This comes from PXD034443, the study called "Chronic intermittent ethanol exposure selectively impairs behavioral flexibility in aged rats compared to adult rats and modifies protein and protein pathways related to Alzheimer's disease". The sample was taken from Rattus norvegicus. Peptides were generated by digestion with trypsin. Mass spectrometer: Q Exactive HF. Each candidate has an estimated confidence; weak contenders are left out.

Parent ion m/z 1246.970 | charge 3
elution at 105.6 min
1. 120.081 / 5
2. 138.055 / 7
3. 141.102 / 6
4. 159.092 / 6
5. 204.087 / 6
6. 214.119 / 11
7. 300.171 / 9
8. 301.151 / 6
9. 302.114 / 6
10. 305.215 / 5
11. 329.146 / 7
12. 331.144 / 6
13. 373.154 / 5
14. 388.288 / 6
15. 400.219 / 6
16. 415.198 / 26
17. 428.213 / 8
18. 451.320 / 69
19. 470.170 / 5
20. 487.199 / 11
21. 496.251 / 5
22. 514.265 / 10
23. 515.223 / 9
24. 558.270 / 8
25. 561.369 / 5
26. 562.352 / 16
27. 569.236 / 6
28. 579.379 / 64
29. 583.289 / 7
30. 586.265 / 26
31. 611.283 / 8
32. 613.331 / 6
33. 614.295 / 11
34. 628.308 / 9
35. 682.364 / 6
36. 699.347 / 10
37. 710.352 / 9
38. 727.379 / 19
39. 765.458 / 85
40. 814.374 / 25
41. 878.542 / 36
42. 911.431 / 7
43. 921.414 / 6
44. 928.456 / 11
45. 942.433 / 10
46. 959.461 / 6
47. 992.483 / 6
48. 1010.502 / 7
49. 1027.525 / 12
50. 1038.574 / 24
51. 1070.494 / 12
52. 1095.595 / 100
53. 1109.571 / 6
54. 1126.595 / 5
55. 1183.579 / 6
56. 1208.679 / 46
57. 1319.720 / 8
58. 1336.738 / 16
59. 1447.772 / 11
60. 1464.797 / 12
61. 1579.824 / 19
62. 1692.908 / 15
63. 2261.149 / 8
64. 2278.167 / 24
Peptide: IWDVNVNSVVSTFPMGSNVLDQQLGC[+57.0215]LWQK[+304.2071]
Reliability: 99%
PTMs: carbamidomethylation on C26 and a TMTpro tag on K30 | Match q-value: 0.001 | Source protein: WD repeat-containing protein 1 (Wdr1, Q5RKI0) | Position in protein: 260-289 | Organism: Rattus norvegicus | Precursor neutral mass: 3737.888 Da | Residues whose order the peaks leave open: I1-W2, N7-S8, S11-F13, P14-V19
Matched peaks:
1. 120.081 / 5 (immonium F)
2. 138.055 / 7 (?)
3. 141.102 / 6 (?)
4. 159.092 / 6 (immonium W)
5. 204.087 / 6 (?)
6. 214.119 / 11 (VN internal)
7. 300.171 / 9 (b2)
8. 301.151 / 6 (VNS internal)
9. 302.114 / 6 (WD internal)
10. 305.215 / 5 (whole tag)
11. 329.146 / 7 (DVN internal)
12. 331.144 / 6 (LGC[+57.0215] internal)
13. 373.154 / 5 (PMGS internal)
14. 388.288 / 6 (?)
15. 400.219 / 6 (VNSV internal)
16. 415.198 / 26 (b3)
17. 428.213 / 8 (DVNV internal)
18. 451.320 / 69 (y1)
19. 470.170 / 5 (?)
20. 487.199 / 11 (PMGSN internal)
21. 496.251 / 5 (b4-H2O)
22. 514.265 / 10 (b4)
23. 515.223 / 9 (WDVN internal)
24. 558.270 / 8 (?)
25. 561.369 / 5 (y2-H2O)
26. 562.352 / 16 (y2-NH3)
27. 569.236 / 6 (?)
28. 579.379 / 64 (y2)
29. 583.289 / 7 (?)
30. 586.265 / 26 (PMGSNV internal)
31. 611.283 / 8 (b5-NH3)
32. 613.331 / 6 (?)
33. 614.295 / 11 (?)
34. 628.308 / 9 (b5)
35. 682.364 / 6 (?)
36. 699.347 / 10 (?)
37. 710.352 / 9 (b6-NH3)
38. 727.379 / 19 (b6)
39. 765.458 / 85 (y3)
40. 814.374 / 25 (?)
41. 878.542 / 36 (y4)
42. 911.431 / 7 (b8-NH3)
43. 921.414 / 6 (?)
44. 928.456 / 11 (b8)
45. 942.433 / 10 (?)
46. 959.461 / 6 (?)
47. 992.483 / 6 (?)
48. 1010.502 / 7 (b9-NH3)
49. 1027.525 / 12 (b9)
50. 1038.574 / 24 (y5)
51. 1070.494 / 12 (?)
52. 1095.595 / 100 (y6)
53. 1109.571 / 6 (b10-NH3)
54. 1126.595 / 5 (b10)
55. 1183.579 / 6 (?)
56. 1208.679 / 46 (y7)
57. 1319.720 / 8 (y8-NH3)
58. 1336.738 / 16 (y8)
59. 1447.772 / 11 (y9-NH3)
60. 1464.797 / 12 (y9)
61. 1579.824 / 19 (y10)
62. 1692.908 / 15 (y11)
63. 2261.149 / 8 (y17-NH3)
64. 2278.167 / 24 (y17)